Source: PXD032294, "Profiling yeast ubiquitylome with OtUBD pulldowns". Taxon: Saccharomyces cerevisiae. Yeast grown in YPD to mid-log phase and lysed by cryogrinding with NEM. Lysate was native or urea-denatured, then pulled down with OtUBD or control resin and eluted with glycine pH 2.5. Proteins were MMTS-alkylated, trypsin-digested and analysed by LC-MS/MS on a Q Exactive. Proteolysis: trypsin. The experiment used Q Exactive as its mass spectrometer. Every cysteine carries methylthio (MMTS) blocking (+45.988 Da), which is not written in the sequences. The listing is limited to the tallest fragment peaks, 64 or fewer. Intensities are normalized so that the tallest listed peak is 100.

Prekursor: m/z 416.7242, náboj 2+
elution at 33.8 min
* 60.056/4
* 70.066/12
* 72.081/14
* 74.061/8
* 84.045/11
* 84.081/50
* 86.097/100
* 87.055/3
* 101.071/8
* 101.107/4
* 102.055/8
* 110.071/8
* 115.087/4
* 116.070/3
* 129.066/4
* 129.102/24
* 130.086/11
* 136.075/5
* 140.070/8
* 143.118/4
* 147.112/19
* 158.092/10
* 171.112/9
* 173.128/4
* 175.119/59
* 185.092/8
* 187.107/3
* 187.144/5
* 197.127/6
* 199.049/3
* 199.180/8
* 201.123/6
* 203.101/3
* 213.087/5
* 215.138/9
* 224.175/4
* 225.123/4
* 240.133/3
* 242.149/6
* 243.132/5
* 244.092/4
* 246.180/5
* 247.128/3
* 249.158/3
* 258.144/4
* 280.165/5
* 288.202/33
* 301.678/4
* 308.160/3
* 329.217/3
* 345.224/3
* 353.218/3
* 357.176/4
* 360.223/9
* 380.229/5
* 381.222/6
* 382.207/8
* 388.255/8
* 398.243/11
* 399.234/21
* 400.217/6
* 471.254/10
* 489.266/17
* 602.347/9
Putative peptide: ETIENVK
Confidence in the match: 99%
PTMs: none; Elemental formula: C35H61N9O14; Monoisotopic mass: 831.4338 Da; Share of listed intensity explained: 48%; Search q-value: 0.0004; Protein: Proteasome component ECM29 (ECM29, P38737); Location: 1816-1822; Organism: Saccharomyces cerevisiae; Residues the ladder does not order: E1-T2
Marked peaks: {"147.112": "y1", "246.180": "y2", "360.223": "y3", "489.266": "y4", "602.347": "y5", "301.678": "y5^2+", "129.102": "y1-H2O", "130.086": "y1-NH3", "471.254": "y4-H2O", "213.087": "b2-H2O", "102.055": "a1", "203.101": "a2", "357.176": "IEN internal", "72.081": "immonium V", "74.061": "immonium T", "84.045": "immonium E-H2O", "84.081": "immonium K-NH3", "86.097": "immonium L/I", "87.055": "immonium N", "101.107": "immonium K"}